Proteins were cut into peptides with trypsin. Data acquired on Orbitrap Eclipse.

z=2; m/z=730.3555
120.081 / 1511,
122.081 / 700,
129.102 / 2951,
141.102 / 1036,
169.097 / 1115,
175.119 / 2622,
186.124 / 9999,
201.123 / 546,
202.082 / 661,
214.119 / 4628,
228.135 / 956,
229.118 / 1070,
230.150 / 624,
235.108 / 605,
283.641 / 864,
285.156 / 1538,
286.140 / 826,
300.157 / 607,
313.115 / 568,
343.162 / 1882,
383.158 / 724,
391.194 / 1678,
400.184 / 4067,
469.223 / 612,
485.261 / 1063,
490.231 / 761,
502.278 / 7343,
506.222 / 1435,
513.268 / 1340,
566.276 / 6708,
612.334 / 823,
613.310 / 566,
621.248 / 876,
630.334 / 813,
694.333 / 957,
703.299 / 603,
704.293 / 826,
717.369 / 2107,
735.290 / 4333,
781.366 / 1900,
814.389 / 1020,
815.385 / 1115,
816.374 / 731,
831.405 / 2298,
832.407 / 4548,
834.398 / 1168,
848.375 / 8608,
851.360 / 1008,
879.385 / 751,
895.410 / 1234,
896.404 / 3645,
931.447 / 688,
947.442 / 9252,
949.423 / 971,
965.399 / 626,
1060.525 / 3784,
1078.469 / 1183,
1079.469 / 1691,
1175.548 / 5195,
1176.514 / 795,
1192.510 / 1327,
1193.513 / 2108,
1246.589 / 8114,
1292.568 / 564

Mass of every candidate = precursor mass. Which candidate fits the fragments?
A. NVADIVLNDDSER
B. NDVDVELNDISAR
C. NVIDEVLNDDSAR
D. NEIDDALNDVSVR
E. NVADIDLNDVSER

NVADIVLNDDSER, listed as A. A count of matched b and y ions gives 15 for A, 2 for B, 3 for C, 1 for D and 11 for E.

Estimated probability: 99%
Annotated peaks: y1 175.119, a2 186.124, internal DI-28 201.123, b2 214.119, internal LN 228.135, internal DI 229.118, b3 285.156, internal VAD 286.140, internal ADI 300.157, internal LND 343.162, b4-17 383.158, y3 391.194, b4 400.184, y4 506.222, b5 513.268, b6 612.334, y5 621.248, y6 735.290, y7 848.375, y8 947.442, y9 1060.525, y10 1175.548, y11 1246.589